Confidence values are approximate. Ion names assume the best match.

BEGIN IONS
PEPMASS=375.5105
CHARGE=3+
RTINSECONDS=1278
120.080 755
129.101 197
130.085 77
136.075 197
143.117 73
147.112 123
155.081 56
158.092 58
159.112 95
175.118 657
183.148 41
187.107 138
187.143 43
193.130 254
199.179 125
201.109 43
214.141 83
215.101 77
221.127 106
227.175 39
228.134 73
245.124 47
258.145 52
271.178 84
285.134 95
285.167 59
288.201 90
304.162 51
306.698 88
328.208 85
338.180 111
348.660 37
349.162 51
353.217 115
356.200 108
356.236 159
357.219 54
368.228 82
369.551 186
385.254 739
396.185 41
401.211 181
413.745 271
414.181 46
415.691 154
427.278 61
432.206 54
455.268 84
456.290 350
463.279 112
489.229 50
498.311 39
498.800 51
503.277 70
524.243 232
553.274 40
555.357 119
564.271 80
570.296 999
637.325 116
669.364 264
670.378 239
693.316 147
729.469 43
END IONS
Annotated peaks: y1 at 175.118; y2 at 304.162; y3 at 401.211; y3++ at 201.109; y4 at 564.271; y5 at 693.316; y6++ at 415.691; y7++ at 489.229; b3 at 432.206; y1-NH3 at 158.092; Imm-F at 120.080; Imm-Y at 136.075
Peptide call: FFHEYPER, 99%
Theoretical neutral mass: 1123.5087 Da
Mass error: +0.9 ppm
Explained intensity: 26%
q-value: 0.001
Source protein: CCR4-NOT transcription complex subunit let-711 (let-711, Q20937)
Observed mass: 1123.510 Da
Residues the ladder does not order: none

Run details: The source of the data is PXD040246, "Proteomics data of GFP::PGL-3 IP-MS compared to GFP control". The sample under study is from Caenorhabditis elegans. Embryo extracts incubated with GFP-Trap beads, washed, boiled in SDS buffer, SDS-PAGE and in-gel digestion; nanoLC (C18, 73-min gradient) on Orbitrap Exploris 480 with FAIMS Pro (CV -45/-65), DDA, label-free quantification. The sample: material: embryos; treatment: heat stress (26 °C); extract: GFP-Trap immunoprecipitation. enzyme=trypsin. Mass spectrometer Orbitrap Exploris 480, fragmentation HCD.